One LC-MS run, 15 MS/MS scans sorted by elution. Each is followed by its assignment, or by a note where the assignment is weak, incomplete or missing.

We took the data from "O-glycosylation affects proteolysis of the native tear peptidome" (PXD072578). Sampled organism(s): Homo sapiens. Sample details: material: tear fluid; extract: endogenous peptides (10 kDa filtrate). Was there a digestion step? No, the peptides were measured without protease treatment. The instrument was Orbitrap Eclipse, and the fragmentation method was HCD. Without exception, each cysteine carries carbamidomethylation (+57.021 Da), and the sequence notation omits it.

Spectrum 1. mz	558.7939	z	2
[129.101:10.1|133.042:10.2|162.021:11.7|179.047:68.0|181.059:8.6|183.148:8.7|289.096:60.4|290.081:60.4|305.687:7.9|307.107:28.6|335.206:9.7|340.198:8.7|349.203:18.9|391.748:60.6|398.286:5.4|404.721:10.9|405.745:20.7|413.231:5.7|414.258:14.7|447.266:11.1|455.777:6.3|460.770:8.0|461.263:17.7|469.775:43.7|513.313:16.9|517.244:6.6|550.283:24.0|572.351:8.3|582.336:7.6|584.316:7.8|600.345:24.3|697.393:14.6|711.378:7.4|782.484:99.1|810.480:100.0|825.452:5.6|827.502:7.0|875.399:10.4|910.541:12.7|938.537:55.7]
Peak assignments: 179.047 y1, 307.107 y2, 517.244 y4, 875.399 y7, 398.286 b3, 513.313 b4, 600.345 b5, 697.393 b6, 349.203 b6^2, 810.480 b7, 405.745 b7^2, 938.537 b8, 469.775 b8^2, 289.096 y2-H2O, 290.081 y2-NH3, 582.336 b5-H2O, 340.198 b6-H2O^2, 460.770 b8-H2O^2, 461.263 b8-NH3^2, 572.351 a5, 782.484 a7, 910.541 a8, 550.283 prec-NH3^2, 133.042 immonium C(cam)
ID: IKRDSPIQC (prob. 0.99)
Modifications: only the fixed ones
Matched intensity: 79%
From protein: Lactotransferrin (LTF, P02788)

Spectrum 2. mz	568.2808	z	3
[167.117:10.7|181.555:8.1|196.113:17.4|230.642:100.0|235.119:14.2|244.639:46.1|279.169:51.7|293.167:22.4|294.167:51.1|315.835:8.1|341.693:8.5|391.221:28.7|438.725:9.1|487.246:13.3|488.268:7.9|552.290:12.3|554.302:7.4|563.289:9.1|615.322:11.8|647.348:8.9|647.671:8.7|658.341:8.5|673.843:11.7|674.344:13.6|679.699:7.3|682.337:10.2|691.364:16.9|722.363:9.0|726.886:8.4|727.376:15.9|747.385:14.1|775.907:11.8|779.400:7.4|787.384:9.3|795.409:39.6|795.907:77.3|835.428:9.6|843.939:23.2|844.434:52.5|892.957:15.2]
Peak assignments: 682.337 b6, 438.725 b8^2, 487.246 b9^2
ID: GGHHRHPPPPPFQNQ (prob. 0.60)

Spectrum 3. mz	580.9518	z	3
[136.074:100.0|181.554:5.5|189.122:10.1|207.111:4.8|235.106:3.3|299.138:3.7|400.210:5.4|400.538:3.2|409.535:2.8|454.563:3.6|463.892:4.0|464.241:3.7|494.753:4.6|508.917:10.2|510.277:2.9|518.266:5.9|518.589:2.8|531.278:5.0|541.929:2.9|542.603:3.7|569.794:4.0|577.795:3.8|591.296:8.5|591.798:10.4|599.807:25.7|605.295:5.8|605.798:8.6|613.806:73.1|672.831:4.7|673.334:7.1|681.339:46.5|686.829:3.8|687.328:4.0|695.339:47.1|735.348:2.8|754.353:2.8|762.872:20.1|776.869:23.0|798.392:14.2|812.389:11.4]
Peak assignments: 189.122 y2, 735.348 b6, 494.753 b8^2, 613.806 b10^2, 695.339 b11^2, 776.869 b12^2, 812.389 b13^2, 605.295 b10-NH3^2, 686.829 b11-NH3^2, 207.111 int. YA-CO, 235.106 int. YA, 136.074 immonium Y, 605.798 b10-NH3^2 iso1, 687.328 b11-NH3^2 iso1
ID: YGTERQPRTHYYAV (prob. 0.90)
Modifications: none
Matched intensity: 59%
From protein: Lactotransferrin (LTF, P02788)

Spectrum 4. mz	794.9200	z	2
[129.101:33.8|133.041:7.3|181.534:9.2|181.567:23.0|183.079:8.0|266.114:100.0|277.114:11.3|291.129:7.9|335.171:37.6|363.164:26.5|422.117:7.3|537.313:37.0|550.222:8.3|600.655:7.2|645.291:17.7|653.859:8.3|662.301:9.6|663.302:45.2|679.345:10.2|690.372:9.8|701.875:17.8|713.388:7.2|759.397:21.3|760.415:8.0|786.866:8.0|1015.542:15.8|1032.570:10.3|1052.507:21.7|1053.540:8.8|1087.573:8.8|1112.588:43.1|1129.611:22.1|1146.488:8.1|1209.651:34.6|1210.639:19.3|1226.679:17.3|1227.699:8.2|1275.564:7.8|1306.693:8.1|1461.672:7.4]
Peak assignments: 537.313 y5, 1032.570 y10, 1129.611 y11, 1226.679 y12, 266.114 b3, 363.164 b4, 1052.507 b11, 701.875 b14^2, 1015.542 y10-NH3, 1112.588 y11-NH3, 1209.651 y12-NH3, 1306.693 y13-NH3, 653.859 y13-NH3^2, 335.171 a4
ID: (pyro)-QGPPPPPQGGRPPRPA (prob. 0.90)
Modifications: cyclisation to pyroglutamate on the N-terminus
Matched intensity: 55%
From protein: Basic salivary proline-rich protein 4 (PRB4, P10163)

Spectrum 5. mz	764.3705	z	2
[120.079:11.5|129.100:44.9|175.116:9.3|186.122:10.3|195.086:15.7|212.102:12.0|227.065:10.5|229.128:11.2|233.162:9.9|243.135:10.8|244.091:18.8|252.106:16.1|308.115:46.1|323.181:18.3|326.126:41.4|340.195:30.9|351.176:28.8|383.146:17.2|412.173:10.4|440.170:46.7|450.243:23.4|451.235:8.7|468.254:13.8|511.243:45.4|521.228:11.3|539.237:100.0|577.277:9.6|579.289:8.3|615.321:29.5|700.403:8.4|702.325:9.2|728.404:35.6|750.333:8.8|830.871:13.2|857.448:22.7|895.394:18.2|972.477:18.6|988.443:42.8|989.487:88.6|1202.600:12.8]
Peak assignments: 989.487 y9, 1202.600 y12, 326.126 b3, 383.146 b4, 440.170 b5, 539.237 b6, 750.333 b9, 577.277 b12^2, 244.091 y2-H2O, 972.477 y9-NH3, 308.115 b3-H2O, 521.228 b6-H2O, 412.173 a5, 511.243 a6, 186.122 int. GK, 195.086 int. HG, 212.102 int. PGG, 252.106 int. HGG, 340.195 int. PGGK, 351.176 int. HGGV, 468.254 int. PGGKQ, 615.321 int. PGGKQF, 120.079 immonium F
ID: GMHGGVPGGKQFIEN (prob. 0.90)
Modifications: none
Matched intensity: 68%
From protein: Extracellular glycoprotein lacritin (LACRT, Q9GZZ8)

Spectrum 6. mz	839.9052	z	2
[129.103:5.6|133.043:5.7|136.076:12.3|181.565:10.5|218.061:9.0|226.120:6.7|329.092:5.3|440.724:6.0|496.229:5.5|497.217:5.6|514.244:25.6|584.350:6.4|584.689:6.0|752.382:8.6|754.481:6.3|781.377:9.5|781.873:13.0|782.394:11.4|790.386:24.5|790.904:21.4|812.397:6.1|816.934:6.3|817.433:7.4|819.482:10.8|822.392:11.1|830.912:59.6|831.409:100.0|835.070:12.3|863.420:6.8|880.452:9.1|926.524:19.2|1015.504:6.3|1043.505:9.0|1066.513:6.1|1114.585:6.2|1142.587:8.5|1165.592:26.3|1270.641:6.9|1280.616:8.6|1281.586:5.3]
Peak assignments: 1066.513 y9, 1165.592 y10, 1280.616 y11, 514.244 b4, 781.377 b13^2, 496.229 b4-H2O, 497.217 b4-NH3, 752.382 b6-NH3, 880.452 b7-NH3, 440.724 b7-NH3^2, 1043.505 b8-NH3, 1142.587 b9-NH3, 1270.641 b10-NH3, 830.912 prec-H2O^2, 831.409 prec-NH3^2, 218.061 int. GC, 136.076 immonium Y, 781.873 b13^2 iso1
ID: QNRDVRQYVQGCGV (prob. 0.90)
Modifications: only the fixed ones
Matched intensity: 61%
From protein: Lysozyme C (LYZ, P61626)

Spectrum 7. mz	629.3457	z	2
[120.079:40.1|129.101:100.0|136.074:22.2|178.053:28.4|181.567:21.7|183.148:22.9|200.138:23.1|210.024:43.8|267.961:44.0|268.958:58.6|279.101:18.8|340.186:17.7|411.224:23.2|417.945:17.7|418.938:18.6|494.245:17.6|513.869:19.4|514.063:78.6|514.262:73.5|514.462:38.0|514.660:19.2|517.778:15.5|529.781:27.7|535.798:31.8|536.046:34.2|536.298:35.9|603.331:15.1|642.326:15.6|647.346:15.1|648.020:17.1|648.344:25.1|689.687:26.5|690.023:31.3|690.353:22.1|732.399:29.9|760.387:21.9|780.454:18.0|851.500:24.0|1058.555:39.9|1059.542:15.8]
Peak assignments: 279.101 y2, 648.344 y6, 1058.555 y10, 529.781 y10^2, 200.138 b2, 780.454 b8, 851.500 b9
ID: KAPLEAVAAKME (prob. 0.90)
Modifications: none
Matched intensity: 15%
From protein: Secretoglobin family 1D member 1 (SCGB1D1, O95968)

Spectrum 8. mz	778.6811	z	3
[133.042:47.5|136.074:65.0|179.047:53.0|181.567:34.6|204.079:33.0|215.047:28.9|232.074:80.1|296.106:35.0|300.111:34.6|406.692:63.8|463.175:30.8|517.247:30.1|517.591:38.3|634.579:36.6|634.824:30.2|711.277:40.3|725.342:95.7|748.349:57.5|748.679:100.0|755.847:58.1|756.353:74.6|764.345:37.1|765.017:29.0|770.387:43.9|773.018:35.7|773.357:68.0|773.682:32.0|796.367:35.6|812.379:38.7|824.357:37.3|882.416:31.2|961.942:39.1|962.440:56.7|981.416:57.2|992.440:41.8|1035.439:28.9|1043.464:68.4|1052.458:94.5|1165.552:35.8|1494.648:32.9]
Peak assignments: 179.047 y1, 812.379 y6, 406.692 y6^2, 755.847 y13^2, 232.074 b2, 711.277 b5, 824.357 b6, 992.440 b8, 981.416 y8-NH3, 1052.458 y9-NH3, 1165.552 y10-NH3, 961.942 y16-NH3^2, 1043.464 y17-NH3^2, 204.079 a2, 773.018 prec-NH3^3, 133.042 immonium C(cam), 136.074 immonium Y, 756.353 y13^2 iso1, 773.357 prec-NH3^3 iso1, 962.440 y16-NH3^2 iso1
ID: ACYCRIPACIAGERRYGTC (prob. 0.90)
Modifications: only the fixed ones
Matched intensity: 57%
From protein: Neutrophil defensin 1 (DEFA1, P59665)

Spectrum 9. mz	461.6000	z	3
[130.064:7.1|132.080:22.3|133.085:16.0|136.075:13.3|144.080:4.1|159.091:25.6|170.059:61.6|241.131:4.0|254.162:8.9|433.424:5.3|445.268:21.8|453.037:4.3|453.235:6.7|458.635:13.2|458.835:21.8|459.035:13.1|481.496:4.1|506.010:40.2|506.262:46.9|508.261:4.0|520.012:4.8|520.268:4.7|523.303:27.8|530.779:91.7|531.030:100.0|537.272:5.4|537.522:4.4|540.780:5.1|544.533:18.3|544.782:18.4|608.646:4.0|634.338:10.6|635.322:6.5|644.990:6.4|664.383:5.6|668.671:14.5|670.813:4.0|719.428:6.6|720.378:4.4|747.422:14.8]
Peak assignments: 523.303 y5, 254.162 b2, 634.338 b6, 747.422 b7
ID: RPPPEGLLPRPPG (prob. 0.90)
Modifications: none
Matched intensity: 9%
From protein: Proline-rich protein 4 (PRR4, Q16378)

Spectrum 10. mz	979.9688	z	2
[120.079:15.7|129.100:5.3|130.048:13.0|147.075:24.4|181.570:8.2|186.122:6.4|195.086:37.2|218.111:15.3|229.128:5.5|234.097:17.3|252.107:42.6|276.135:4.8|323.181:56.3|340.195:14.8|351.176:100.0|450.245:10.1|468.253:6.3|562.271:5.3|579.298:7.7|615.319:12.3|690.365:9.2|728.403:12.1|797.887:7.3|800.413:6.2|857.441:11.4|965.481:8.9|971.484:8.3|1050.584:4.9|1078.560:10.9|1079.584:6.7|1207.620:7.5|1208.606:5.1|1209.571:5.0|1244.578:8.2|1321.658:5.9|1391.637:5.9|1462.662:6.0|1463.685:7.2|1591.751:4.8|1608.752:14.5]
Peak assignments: 147.075 y1, 218.111 y2, 1608.752 y15, 195.086 b2, 252.107 b3, 351.176 b4, 562.271 b7, 690.365 b8, 965.481 b10, 1078.560 b11, 1207.620 b12, 1321.658 b13, 797.887 b16^2, 130.048 y1-NH3, 1591.751 y15-NH3, 234.097 b3-H2O, 800.413 b9-H2O, 323.181 a4, 186.122 int. GK, 340.195 int. PGGK, 468.253 int. PGGKQ, 615.319 int. PGGKQF, 120.079 immonium F
ID: HGGVPGGKQFIENGSEFAQ (prob. 0.99)
Modifications: none
Matched intensity: 78%
From protein: Extracellular glycoprotein lacritin (LACRT, Q9GZZ8)

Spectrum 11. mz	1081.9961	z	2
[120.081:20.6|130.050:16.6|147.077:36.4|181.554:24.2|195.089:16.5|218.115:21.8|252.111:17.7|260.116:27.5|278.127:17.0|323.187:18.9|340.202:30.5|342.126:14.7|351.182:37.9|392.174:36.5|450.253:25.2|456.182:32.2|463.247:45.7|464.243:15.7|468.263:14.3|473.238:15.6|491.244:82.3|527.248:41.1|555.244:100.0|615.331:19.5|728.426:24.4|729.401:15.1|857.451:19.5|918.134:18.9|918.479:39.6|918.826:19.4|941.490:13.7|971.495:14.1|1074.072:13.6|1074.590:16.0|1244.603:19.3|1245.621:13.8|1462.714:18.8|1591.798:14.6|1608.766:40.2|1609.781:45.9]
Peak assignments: 147.077 y1, 218.115 y2, 1608.766 y15, 342.126 b3, 555.244 b6, 130.050 y1-NH3, 278.127 b3-CH4SO, 392.174 b5-CH4SO, 252.111 int. HGG, 340.202 int. PGGK, 351.182 int. HGGV, 468.263 int. PGGKQ, 615.331 int. PGGKQF, 120.081 immonium F, 1609.781 y15 iso1
ID: GM(ox)HGGVPGGKQFIENGSEFAQ (prob. 0.60)

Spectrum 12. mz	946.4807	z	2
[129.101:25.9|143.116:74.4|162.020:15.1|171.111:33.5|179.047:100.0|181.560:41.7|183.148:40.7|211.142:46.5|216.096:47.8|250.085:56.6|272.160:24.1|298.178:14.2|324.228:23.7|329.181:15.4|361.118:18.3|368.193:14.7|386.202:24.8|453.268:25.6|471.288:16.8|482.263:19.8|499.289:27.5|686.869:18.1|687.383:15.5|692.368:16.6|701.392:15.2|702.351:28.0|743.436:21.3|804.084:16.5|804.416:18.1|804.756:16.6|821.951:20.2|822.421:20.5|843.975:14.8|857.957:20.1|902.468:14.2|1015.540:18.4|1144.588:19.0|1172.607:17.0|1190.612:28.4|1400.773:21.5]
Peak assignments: 179.047 y1, 250.085 y2, 702.351 y6, 171.111 b2, 272.160 b3, 386.202 b4, 499.289 b5, 1190.612 b11, 1400.773 b13, 821.951 b15^2, 361.118 y3-H2O, 368.193 b4-H2O, 482.263 b5-NH3, 1172.607 b11-H2O, 692.368 b13-NH3^2, 143.116 a2, 471.288 a5, 183.148 int. PL-CO, 211.142 int. PL, 216.096 int. TN, 298.178 int. SPL, 324.228 int. PLL, 329.181 int. ITN, 453.268 int. PLLE
ID: GITNLKKCSTSPLLEAC (prob. 0.99)
Modifications: only the fixed ones
Matched intensity: 71%
From protein: Lactotransferrin (LTF, P02788)

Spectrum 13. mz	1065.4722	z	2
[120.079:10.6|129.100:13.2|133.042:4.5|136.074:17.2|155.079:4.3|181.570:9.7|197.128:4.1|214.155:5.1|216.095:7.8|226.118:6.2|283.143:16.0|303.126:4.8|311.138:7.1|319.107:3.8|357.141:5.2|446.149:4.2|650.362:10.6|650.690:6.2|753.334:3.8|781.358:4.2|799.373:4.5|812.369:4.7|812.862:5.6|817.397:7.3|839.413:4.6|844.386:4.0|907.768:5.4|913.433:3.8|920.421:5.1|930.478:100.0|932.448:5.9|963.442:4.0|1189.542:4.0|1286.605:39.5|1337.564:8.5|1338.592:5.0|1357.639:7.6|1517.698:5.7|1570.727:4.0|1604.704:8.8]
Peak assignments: 930.478 y8, 1189.542 y11, 1286.605 y12, 1357.639 y13, 1517.698 y14, 1604.704 y15, 311.138 b2, 913.433 y8-NH3, 283.143 a2, 155.079 int. PG, 216.095 int. SQ, 226.118 int. APG, 303.126 int. SQS, 319.107 int. SCA, 357.141 int. PGSD, 120.079 immonium F, 133.042 immonium C(cam), 136.074 immonium Y
ID: YFSQSCAPGSDPRSNLCAL (prob. 0.90)
Modifications: only the fixed ones
Matched intensity: 66%
From protein: Lactotransferrin (LTF, P02788)

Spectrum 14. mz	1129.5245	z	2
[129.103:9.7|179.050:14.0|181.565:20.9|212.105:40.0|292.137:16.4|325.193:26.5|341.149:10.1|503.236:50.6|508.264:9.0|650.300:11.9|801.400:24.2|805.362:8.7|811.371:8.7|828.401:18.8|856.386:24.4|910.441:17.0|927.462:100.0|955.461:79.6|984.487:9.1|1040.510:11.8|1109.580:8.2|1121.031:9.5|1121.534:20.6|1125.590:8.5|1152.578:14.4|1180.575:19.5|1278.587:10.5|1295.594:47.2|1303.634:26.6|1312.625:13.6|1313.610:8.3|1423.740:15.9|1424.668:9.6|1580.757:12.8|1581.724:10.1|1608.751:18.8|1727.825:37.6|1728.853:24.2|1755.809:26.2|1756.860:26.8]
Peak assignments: 179.050 y1, 292.137 y2, 503.236 y4, 650.300 y5, 1303.634 y12, 856.386 b7, 955.461 b8, 1180.575 b11, 1295.594 b12, 1608.751 b15, 1755.809 b16, 1040.510 b19^2, 1278.587 b12-NH3, 927.462 a8, 1152.578 a11, 1121.031 prec-NH3^2, 212.105 int. PN, 325.193 int. PNL, 341.149 int. PGAD, 1121.534 prec-NH3^2 iso1
ID: RFFSASCVPGADKGQFPNLC (prob. 0.90)
Modifications: only the fixed ones
Matched intensity: 66%
From protein: Lactotransferrin (LTF, P02788)

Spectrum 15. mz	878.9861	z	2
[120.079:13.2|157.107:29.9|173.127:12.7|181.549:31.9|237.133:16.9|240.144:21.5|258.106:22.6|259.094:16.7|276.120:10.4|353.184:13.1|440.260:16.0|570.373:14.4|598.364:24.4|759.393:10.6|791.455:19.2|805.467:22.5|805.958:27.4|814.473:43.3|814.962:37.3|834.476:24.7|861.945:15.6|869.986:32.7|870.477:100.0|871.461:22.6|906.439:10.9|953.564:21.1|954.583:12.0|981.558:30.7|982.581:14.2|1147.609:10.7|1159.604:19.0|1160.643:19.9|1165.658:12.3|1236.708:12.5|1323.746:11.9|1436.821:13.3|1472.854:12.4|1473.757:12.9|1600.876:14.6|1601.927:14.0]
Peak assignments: 276.120 y2, 759.393 y7, 1159.604 y10, 1600.876 y14, 598.364 b5, 805.467 b14^2, 258.106 y2-H2O, 259.094 y2-NH3, 981.558 b8-NH3, 1165.658 b10-NH3, 570.373 a5, 869.986 prec-H2O^2, 870.477 prec-NH3^2, 120.079 immonium F
ID: RQLSLPRFPSVSLQE (prob. 0.90)
Modifications: none
Matched intensity: 41%
From protein: Proline-rich protein 4 (PRR4, Q16378)